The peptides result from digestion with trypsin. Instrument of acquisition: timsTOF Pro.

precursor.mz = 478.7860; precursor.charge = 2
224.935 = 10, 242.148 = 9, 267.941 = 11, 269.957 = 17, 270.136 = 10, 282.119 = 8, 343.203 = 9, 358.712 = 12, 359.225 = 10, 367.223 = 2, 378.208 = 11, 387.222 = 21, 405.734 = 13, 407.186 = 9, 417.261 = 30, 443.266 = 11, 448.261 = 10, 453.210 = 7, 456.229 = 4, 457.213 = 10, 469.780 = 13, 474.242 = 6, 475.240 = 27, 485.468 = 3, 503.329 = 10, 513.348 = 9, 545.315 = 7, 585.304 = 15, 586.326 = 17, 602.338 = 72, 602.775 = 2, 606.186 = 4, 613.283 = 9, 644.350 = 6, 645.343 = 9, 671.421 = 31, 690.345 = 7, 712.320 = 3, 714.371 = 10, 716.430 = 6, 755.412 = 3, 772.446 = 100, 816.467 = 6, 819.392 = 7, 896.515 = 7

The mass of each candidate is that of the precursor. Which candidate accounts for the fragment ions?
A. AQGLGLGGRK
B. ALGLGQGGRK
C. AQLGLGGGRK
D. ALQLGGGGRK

Best fit: B
For the b and y ions, the match counts are 3 for A, 7 for B, 3 for C and 4 for D.

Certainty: firm, 99%
Peaks accounted for: {"772.446": "y8", "602.338": "y6", "417.261": "y4", "585.304": "y6-NH3", "405.734": "b9 2+", "469.780": "precursor-H2O 2+", "378.208": "y8-NH3 2+", "443.266": "y9 2+", "242.148": "b3", "343.203": "y3-NH3", "545.315": "y5", "755.412": "y8-NH3"}